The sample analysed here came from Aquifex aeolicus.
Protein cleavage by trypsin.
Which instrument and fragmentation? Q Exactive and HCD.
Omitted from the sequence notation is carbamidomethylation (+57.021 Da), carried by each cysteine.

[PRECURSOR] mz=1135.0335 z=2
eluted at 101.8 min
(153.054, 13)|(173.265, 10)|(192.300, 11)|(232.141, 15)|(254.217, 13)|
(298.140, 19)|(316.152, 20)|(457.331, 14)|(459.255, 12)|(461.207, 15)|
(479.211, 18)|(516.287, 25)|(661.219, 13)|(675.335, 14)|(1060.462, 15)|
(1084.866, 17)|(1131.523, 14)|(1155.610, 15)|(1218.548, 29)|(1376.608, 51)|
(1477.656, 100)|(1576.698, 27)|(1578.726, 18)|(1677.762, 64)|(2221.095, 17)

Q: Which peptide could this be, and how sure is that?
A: ESVYITVTGTSAEQGDDGQVGR (confidence 99%)

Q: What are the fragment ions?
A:
232.141 → y2
298.140 → b3-H2O
316.152 → b3
461.207 → b4-H2O
479.211 → b4
516.287 → y5
675.335 → b6-H2O
1060.462 → y10
1131.523 → y11
1218.548 → y12
1376.608 → y14
1477.656 → y15
1576.698 → y16
1677.762 → y17

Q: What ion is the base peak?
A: m/z 1477.656 is identified as y15, representing the last 15 residues (TGTSAEQGDDGQVGR), charge 1+.

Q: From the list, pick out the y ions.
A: y2, y5, y10, y11, y12, y14, y15, y16 and y17.

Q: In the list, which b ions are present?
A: b3 and b4.